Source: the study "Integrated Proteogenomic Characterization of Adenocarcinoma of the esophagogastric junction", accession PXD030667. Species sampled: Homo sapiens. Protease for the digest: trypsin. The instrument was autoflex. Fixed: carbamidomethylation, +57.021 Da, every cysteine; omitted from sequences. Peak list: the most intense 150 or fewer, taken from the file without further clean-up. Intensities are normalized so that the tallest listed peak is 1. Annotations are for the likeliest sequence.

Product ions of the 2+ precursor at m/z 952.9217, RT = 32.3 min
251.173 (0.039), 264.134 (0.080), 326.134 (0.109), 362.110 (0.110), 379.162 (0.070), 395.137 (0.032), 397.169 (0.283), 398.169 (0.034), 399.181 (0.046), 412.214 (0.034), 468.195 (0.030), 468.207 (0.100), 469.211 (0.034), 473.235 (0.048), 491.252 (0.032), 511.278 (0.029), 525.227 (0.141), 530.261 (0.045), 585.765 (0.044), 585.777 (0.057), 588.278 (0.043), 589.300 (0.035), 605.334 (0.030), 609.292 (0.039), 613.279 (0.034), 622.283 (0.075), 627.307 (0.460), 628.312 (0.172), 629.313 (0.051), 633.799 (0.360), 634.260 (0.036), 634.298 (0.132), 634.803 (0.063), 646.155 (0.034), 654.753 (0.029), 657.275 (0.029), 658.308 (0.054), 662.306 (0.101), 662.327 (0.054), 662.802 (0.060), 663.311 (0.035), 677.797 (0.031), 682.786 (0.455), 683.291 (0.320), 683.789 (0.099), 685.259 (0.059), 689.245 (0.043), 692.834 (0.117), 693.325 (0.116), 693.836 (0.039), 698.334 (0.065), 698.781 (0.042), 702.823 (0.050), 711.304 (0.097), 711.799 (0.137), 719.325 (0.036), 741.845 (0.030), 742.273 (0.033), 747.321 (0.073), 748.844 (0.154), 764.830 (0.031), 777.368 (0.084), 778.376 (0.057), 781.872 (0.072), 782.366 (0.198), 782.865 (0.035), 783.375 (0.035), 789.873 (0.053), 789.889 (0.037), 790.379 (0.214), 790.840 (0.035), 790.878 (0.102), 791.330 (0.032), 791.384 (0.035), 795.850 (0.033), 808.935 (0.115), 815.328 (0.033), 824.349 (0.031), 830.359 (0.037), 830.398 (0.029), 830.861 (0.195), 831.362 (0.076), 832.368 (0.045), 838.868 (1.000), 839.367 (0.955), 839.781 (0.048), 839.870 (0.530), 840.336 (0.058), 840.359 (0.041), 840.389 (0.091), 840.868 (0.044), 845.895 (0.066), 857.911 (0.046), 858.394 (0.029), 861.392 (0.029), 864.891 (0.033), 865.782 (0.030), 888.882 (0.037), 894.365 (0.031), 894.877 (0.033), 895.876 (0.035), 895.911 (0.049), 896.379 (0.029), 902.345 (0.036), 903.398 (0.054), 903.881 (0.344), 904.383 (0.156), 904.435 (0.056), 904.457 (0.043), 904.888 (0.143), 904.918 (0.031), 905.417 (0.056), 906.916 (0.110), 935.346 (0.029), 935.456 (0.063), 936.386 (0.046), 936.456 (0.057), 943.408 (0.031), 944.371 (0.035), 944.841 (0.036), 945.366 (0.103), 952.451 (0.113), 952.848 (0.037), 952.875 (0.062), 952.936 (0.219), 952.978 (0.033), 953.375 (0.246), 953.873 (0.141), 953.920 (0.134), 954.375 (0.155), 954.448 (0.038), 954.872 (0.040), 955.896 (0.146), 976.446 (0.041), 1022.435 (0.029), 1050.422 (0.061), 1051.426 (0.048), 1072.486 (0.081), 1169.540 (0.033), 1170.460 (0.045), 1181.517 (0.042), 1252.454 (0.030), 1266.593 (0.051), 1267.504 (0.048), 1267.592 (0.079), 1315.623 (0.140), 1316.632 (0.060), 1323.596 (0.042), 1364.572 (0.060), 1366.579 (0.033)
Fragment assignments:
y5	473.235
y6 +G	530.261
y7 +P	627.307
y10 +PPN	935.456
y14	1315.623
y17^2 +PPS(+79.97)	838.868
y7-H2O	609.292
y17-H3PO4^2	789.873
y17-NH3^2	830.359
b6-H3PO4	589.300
internal PPS(+79.97)	362.110
internal PPS(+79.97)PPE	685.259
y7 isotope	628.312
y7 2nd isotope	629.313
y17^2 isotope	839.367
y17^2 2nd isotope	839.870
y10 isotope	936.456
y14 isotope	1316.632
Ranked matches:
  VEPPS(+79.97)PPEGPPNPGPDGGK (0.99)
Elemental formula: C80H122N21O31P; Monoisotopic mass: 1903.8353 Da; Mass error: -3.4 ppm; Intensity explained: 28%; Bond coverage: 6 of 18; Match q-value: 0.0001; Source protein: CRACD-like protein (CRACDL, Q6NV74); Position in protein: 352-370; Residues the ladder does not order: V1-E2, P3-S5, P6-G9, P10-N12, P15-K19